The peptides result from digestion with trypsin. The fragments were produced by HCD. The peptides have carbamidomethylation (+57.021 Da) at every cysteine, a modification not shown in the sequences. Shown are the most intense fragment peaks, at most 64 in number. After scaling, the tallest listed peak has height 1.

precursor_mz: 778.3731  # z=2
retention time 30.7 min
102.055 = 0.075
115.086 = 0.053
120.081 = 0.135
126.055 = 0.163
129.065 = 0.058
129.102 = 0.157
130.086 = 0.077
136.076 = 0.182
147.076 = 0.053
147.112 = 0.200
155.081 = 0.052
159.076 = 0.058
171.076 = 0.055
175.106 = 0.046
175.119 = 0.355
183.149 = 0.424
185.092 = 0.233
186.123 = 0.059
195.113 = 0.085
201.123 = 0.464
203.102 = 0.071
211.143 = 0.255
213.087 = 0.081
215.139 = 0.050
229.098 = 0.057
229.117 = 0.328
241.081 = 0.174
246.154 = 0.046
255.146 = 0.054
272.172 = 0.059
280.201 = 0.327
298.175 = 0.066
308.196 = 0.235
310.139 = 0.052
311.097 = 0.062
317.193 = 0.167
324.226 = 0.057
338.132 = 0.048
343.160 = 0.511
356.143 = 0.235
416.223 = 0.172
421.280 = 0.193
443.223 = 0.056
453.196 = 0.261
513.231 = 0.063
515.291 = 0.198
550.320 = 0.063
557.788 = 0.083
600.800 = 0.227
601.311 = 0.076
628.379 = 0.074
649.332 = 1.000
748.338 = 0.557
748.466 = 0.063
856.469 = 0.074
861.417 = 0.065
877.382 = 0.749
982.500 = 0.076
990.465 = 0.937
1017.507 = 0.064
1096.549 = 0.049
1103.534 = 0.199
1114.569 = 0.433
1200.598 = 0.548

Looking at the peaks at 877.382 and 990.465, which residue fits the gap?
The difference is 113.083, which corresponds to leucine or isoleucine (L/I), residue mass 113.084.

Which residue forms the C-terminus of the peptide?
That is arginine (R).

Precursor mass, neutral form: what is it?
Mass (neutral) 1554.732 Da, computed as (m/z − 1.00728) × 2.

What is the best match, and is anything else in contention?
1. [+42.0106]-TDPPIIEGNMEAAR (0.99)

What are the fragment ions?
Imm-E 102.055, y1 175.119, internal PI-CO 183.149, internal DP-CO 185.092, internal PP 195.113, internal PI 211.143, internal DP 213.087, b2-H2O 241.081, y2 246.154, internal PPI 308.196, internal DPP 310.139, y3 317.193, internal PII 324.226, b3-H2O 338.132, b3 356.143, internal PPII 421.280, b4 453.196, internal PPIIE 550.320, y11²⁺ 600.800, y12²⁺ 649.332, y7 748.338, y8 877.382, y9 990.465, y10 1103.534, y11 1200.598

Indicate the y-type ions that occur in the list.
y1, y2, y3, y7, y8, y9, y10, y11 and y12.